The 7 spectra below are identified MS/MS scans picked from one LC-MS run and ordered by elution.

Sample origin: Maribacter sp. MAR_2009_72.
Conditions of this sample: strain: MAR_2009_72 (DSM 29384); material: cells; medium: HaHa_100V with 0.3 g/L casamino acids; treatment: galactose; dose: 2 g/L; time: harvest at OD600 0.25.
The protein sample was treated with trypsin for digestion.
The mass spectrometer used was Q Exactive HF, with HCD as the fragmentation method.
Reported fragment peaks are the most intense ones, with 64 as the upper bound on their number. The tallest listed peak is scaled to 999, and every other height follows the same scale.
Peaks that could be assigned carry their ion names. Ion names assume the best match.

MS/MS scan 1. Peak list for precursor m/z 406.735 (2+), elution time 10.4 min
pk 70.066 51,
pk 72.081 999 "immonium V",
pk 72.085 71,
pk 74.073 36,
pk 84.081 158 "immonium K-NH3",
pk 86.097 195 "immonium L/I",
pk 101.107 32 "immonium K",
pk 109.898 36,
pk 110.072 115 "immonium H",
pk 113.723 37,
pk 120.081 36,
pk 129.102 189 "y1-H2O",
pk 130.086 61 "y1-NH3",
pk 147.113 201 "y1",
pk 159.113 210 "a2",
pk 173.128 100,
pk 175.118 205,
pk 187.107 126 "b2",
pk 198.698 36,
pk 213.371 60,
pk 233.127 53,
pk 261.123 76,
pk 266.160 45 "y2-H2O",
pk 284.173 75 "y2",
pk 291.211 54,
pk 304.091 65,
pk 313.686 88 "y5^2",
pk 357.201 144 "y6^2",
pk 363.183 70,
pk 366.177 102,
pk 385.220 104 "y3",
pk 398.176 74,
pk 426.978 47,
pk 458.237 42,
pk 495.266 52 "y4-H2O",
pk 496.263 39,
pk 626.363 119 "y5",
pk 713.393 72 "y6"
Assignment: VSLQTHK, 99%
Calculated monoisotopic mass: 811.4552 Da; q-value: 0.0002; Residues whose order the peaks leave open: L3-Q4

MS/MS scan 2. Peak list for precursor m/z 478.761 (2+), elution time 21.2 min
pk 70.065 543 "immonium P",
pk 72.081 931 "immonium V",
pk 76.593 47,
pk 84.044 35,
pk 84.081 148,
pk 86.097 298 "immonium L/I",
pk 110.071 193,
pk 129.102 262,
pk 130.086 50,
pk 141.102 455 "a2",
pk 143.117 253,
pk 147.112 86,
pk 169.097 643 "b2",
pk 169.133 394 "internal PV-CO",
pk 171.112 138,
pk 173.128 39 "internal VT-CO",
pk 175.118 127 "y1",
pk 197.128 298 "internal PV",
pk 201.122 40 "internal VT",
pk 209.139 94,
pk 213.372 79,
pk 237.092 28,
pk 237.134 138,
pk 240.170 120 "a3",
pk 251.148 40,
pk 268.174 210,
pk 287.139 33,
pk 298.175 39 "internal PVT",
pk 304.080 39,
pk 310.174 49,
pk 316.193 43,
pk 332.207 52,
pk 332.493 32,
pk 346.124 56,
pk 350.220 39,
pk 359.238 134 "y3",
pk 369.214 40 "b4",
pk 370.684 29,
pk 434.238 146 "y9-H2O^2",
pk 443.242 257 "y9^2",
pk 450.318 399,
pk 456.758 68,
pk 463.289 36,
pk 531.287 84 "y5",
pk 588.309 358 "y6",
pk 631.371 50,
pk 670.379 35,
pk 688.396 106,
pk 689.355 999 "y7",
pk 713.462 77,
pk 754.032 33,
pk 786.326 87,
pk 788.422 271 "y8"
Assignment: APVTGGDAIR, 99%
Calculated monoisotopic mass: 955.5087 Da; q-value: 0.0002; Residues whose order the peaks leave open: G6-D7, A8-I9

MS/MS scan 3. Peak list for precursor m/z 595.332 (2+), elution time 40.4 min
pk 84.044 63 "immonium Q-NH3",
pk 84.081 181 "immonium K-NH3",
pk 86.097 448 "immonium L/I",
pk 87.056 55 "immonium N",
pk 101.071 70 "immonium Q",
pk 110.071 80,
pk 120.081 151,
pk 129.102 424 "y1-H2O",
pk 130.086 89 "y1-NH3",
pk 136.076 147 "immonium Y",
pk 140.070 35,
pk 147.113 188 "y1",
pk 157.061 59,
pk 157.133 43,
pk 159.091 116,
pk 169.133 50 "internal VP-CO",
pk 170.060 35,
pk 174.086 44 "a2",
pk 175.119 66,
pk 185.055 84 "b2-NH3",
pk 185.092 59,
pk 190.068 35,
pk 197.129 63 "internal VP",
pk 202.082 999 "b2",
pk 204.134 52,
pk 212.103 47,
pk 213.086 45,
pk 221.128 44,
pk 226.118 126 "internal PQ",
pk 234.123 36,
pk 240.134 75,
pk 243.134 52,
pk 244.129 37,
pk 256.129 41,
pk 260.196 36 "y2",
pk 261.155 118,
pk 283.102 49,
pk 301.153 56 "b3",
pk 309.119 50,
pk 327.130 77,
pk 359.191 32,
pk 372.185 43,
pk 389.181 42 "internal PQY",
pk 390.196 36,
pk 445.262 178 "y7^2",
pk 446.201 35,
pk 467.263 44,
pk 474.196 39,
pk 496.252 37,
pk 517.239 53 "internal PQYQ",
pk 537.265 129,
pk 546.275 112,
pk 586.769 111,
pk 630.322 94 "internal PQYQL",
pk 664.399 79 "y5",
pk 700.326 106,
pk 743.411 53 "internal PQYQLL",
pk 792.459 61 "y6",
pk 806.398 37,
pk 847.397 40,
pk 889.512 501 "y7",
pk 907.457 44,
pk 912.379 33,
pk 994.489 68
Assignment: SNVPQYQLLK, 99%
Calculated monoisotopic mass: 1188.6503 Da; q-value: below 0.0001; Residues whose order the peaks leave open: S1-N2, Y6-L8
Probably co-isolated: QTNFYFENK/2 at m/z 595.78, with y2 261.155, y3 390.196, y4 537.265, y5 700.326, y6 847.397

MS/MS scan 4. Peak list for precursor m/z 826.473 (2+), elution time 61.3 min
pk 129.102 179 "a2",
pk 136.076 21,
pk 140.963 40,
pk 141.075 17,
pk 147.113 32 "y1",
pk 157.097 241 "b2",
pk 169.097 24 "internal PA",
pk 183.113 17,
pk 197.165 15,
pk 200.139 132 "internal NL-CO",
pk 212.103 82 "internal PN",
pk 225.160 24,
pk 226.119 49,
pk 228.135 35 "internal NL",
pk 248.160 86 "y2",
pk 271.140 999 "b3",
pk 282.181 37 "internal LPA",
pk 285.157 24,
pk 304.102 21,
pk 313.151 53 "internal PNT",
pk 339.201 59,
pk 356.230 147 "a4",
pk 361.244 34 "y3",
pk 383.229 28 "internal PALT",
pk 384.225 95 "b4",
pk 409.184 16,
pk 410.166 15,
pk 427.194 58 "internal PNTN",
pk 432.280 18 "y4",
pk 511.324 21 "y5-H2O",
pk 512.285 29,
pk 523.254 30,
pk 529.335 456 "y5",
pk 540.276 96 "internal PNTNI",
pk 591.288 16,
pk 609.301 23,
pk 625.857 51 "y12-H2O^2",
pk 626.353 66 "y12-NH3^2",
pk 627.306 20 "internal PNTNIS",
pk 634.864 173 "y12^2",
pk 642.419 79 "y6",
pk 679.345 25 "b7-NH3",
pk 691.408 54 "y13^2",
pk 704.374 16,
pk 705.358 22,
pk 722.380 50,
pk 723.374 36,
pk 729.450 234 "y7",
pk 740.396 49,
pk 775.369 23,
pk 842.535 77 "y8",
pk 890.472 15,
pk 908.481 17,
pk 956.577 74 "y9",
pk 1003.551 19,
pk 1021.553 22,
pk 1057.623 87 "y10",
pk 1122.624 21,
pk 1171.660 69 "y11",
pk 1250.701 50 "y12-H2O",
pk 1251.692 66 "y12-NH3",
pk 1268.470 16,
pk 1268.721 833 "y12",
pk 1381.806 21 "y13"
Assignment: GVNLPNTNISLPALTK, 99%
Calculated monoisotopic mass: 1650.9305 Da; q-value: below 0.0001; Residues whose order the peaks leave open: G1-V2

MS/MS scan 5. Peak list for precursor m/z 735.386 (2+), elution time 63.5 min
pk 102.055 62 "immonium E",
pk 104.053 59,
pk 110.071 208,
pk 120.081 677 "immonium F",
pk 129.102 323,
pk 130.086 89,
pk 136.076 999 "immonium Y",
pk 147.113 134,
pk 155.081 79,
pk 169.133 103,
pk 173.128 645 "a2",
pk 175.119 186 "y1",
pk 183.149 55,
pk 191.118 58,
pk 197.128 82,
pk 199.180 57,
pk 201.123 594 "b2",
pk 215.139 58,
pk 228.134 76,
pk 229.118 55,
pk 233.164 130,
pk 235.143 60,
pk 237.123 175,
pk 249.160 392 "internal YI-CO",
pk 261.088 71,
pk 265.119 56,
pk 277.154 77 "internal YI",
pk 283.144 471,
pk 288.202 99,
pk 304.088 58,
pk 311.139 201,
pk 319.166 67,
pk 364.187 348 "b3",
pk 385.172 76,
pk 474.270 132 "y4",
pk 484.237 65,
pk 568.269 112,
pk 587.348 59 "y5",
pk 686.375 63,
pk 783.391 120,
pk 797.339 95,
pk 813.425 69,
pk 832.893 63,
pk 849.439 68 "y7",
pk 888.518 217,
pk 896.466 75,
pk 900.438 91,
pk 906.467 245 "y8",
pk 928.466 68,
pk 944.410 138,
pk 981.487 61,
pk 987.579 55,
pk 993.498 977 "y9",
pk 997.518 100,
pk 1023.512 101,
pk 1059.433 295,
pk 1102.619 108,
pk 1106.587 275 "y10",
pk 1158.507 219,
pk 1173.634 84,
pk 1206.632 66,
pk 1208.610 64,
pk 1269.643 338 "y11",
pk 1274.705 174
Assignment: TVYISGDFIGLER, 99%
Calculated monoisotopic mass: 1468.7562 Da; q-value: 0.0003; Residues whose order the peaks leave open: T1-V2, D7-F8, G10-E12

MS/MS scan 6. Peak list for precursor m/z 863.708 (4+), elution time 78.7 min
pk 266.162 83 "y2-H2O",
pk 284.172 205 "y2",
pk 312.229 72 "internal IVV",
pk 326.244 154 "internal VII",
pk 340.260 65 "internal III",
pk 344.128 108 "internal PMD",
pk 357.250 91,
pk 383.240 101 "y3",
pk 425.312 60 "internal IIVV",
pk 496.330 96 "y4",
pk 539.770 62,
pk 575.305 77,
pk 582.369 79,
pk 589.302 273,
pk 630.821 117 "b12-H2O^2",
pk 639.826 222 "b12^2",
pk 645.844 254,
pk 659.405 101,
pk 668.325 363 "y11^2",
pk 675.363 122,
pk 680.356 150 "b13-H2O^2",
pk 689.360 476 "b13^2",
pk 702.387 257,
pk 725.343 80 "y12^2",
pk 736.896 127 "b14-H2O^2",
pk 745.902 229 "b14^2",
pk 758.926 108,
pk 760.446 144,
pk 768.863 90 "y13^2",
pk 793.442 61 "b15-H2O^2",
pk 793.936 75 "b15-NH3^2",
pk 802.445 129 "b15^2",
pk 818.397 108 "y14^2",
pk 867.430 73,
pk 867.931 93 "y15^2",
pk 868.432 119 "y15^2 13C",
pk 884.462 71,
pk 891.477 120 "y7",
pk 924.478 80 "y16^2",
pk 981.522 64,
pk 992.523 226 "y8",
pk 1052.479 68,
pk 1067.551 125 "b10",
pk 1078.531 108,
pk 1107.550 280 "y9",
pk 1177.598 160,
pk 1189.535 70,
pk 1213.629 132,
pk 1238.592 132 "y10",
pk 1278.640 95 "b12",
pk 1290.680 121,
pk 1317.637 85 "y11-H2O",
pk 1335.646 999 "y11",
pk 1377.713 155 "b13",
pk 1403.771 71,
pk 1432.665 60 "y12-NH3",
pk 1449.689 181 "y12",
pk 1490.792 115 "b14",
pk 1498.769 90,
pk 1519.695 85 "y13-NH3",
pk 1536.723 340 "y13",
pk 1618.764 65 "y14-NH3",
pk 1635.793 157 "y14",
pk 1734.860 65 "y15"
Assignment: TVSSNLLQHSPNVIIIVVSNPMDTMTYLVHK isolated at M+1, 90%
Calculated monoisotopic mass: 3449.8051 Da; Residues whose order the peaks leave open: T1-S10, P11-N12, M25-Y27, H30-K31

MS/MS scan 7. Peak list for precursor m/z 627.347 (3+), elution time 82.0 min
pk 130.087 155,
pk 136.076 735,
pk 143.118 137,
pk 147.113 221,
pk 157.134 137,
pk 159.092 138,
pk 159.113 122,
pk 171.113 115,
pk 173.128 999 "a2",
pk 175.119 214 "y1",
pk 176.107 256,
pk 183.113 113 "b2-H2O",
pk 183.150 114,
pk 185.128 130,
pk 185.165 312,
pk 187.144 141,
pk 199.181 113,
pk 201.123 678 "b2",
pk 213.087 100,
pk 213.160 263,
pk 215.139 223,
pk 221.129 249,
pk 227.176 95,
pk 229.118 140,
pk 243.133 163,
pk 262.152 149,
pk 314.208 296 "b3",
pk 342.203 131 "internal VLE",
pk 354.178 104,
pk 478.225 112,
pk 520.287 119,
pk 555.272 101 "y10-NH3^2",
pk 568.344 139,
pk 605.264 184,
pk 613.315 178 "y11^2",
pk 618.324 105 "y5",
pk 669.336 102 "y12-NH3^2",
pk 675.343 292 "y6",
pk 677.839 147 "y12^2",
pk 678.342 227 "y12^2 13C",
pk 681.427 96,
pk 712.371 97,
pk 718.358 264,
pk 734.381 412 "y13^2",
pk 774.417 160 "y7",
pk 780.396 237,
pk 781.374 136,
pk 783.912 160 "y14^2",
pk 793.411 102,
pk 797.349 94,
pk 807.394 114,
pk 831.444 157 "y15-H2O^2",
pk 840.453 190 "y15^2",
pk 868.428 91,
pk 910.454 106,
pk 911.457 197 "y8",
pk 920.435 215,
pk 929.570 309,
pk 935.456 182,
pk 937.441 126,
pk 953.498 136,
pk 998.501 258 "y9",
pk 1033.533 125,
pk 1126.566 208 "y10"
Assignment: SILVLEVQSHVGENTVR, 99%
Calculated monoisotopic mass: 1879.0163 Da; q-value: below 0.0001; Residues whose order the peaks leave open: S1-I2, E13-V16